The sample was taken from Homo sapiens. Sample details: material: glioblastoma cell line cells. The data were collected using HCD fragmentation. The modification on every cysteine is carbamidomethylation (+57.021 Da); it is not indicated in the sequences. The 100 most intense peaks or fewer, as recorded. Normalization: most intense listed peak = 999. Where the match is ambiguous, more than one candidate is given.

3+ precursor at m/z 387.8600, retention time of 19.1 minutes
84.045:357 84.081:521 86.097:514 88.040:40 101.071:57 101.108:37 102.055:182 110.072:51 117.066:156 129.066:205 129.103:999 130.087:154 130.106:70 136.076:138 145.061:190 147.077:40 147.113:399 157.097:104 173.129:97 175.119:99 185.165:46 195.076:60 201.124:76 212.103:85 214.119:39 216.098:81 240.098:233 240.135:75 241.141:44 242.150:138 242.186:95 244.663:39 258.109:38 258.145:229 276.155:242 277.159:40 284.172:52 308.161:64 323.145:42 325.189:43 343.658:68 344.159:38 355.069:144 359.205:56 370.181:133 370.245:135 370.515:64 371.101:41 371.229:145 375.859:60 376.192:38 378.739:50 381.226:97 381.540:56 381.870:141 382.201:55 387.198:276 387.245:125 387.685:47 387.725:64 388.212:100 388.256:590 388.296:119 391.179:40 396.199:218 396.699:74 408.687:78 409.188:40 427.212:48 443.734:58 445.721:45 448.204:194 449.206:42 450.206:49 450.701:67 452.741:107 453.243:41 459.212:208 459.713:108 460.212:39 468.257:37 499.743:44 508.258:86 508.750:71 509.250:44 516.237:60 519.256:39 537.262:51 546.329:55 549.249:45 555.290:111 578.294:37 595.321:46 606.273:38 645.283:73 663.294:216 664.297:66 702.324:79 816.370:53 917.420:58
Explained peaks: 129.10 is y1-H2O; 84.08 is K-NH3 immonium; 86.10 is L/I immonium; 147.11 is y1; 84.05 is E-H2O immonium; 276.16 is y2; 240.10 is b2-H2O; 258.15 is y2-H2O; 396.20 is y8(2+); 663.29 is y7; 448.20 is y4; 102.06 is a1; 130.09 is y1-NH3; 370.25 is int(QIK); 452.74 is y9(2+); 508.26 is y10-NH3(2+); 216.10 is int(GGT); 396.70 is y8(2+) M+1; 645.28 is y7-H2O; 130.11 is y1-H2O M+1; 664.30 is y7 M+1; 443.73 is y9-H2O(2+); 101.07 is Q immonium; 595.32 is b6-H2O; 549.25 is y5; 241.14 is b4-H2O(2+); 449.21 is y4 M+1; 323.15 is y7-H2O(2+); 453.24 is y9(2+) M+1; 88.04 is D immonium; 277.16 is y2 M+1; 391.18 is y3; 258.11 is b2; 606.27 is y6; 101.11 is K immonium
Top hit: EQIKGGTGDEK
Confidence in the match: very likely
Molecular formula: C47H80N14O20
Bond coverage: 9 of 10
Protein match: Aminoacyl tRNA synthase complex-interacting multifunctional protein 1 (AIMP1, Q12904)
Position in protein: 111-121
Observed mass: 1160.558 Da
Order taken from the database: E1-Q2